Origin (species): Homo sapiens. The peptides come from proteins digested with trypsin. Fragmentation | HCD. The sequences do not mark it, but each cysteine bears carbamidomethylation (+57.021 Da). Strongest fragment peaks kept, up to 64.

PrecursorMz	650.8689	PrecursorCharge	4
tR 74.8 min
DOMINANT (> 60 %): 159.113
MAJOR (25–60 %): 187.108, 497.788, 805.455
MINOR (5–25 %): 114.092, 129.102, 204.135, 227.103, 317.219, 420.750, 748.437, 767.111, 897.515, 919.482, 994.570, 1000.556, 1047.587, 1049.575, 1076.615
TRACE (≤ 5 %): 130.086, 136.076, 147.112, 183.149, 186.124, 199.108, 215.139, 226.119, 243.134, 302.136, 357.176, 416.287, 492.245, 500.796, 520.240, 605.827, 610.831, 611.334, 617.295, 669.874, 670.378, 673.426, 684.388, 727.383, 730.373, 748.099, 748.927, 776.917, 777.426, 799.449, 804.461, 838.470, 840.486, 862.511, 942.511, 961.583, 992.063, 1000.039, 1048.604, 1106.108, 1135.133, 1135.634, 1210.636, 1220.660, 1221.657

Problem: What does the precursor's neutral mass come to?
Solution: 2599.446 Da, which is the difference m/z − 1.00728 multiplied by 4.

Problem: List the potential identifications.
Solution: SVDGPIRLPIVDKYKDMGTVVLGK 0.99

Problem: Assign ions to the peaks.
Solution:
- 129.102: y1-H2O
- 130.086: y1-NH3
- 136.076: immonium Y
- 147.112: y1
- 159.113: y3^2
- 186.124: y2-H2O
- 187.108: b2
- 204.135: y2
- 302.136: b3
- 317.219: y3
- 416.287: y4
- 605.827: y11^2
- 669.874: y12^2
- 670.378: y12^2 M+1
- 673.426: y7
- 727.383: y13^2
- 748.099: y20^3
- 748.437: y20^3 M+1
- 767.111: y21^3
- 776.917: y14^2
- 777.426: b14^2
- 804.461: y8
- 805.455: y22^3
- 838.470: b8
- 919.482: y9
- 1047.587: y10
- 1048.604: b10
- 1210.636: y11